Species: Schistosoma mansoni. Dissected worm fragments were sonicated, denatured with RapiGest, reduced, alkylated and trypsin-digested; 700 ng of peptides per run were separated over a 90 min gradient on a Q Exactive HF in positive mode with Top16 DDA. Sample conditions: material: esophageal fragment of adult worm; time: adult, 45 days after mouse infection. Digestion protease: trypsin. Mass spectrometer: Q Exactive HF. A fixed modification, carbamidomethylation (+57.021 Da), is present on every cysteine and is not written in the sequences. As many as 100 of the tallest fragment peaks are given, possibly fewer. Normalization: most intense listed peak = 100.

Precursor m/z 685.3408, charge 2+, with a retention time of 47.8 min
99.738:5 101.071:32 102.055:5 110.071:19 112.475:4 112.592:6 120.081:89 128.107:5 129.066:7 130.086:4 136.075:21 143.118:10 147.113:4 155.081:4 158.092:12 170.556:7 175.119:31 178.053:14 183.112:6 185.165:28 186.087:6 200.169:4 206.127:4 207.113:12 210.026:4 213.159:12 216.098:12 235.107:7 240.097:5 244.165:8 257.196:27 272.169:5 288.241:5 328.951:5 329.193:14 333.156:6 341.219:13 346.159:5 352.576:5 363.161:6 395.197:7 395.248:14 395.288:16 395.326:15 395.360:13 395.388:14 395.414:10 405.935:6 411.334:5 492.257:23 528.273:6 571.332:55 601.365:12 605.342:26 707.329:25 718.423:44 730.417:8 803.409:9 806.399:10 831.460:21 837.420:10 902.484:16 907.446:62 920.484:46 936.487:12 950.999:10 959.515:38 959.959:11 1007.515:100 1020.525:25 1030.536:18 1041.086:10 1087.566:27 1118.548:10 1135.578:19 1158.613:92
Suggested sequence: FSQSSDLLYGPR, very strong
Mods: none
Chemical formula: C61H92N16O20
Error: -0.2 ppm
Intensity explained: 39%
Backbone bonds with an ion: 9 of 11
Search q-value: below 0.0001
Protein match: Synapse formation protein (G4VSB8)
Organism: Schistosoma mansoni
Measured neutral mass: 1368.667 Da
Residues whose order the peaks leave open: F1-S2, S5-D6
Fragment assignments:
  101.07 Imm-Q
  120.08 Imm-F
  136.08 Imm-Y
  158.09 y1-NH3
  175.12 y1
  207.11 a2
  235.11 b2
  272.17 y2
  329.19 y3
  363.16 b3
  492.26 y4
  605.34 y5
  718.42 y6
  902.48 y8-H2O
  920.48 y8
  1007.52 y9
  1118.55 y10-NH3
  1135.58 y10
Likely also present: LVAGAGATEIELAR, charge 2, m/z 685.88; its peaks: b2 213.16, b4 341.22, y5 601.37, y7 831.46, y9 959.52, y12 1158.61